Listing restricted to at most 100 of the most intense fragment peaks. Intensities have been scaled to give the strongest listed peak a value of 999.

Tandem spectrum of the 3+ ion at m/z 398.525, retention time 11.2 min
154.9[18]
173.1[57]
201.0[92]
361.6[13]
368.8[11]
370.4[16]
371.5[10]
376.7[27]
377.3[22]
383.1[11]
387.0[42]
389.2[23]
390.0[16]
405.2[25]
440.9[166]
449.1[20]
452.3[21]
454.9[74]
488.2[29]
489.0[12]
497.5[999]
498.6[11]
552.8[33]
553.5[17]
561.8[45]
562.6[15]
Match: AEIASHQM(+15.99)YK
Certainty: 0.99
Mods: oxidation on M8
Cleavages seen: 4 of 9
Source protein: Type II secretion system protein (FXB42_03750, A0A5D0WTF1)
Location: 104-113
Protein's organism: Acetobacterium wieringae
Interpreted peaks: {"a2": 173.1, "b2": 201.0, "y6^2+": 405.2, "y7^2+": 440.9, "y8-H2O^2+": 488.2, "y8^2+": 497.5, "y9-H2O^2+": 552.8, "y9^2+": 561.8}

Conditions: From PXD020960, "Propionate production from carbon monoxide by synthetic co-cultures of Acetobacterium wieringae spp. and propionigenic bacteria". Organisms in this study: Acetobacterium wieringae and Anaerotignum neopropionicum DSM 3847. Conditions of this sample: strain: Acetobacterium wieringae strain JM + Anaerotignum neopropionicum DSM 3847; material: cell pellet; treatment: carbon monoxide with 20 mM acetate; medium: basal medium with 1 mM formate, 0.1 g/L yeast extract, 20 mM acetate, CO/N2/CO2 (50:30:20) headspace; time: day 15; extract: SDS lysate, in-gel trypsin digest; fraction: gel slice 3. The proteins were cleaved with trypsin. The mass spectrometer used was LTQ Orbitrap, with CID as the fragmentation method. Low-resolution MS/MS; allow 0.5 m/z on fragment masses.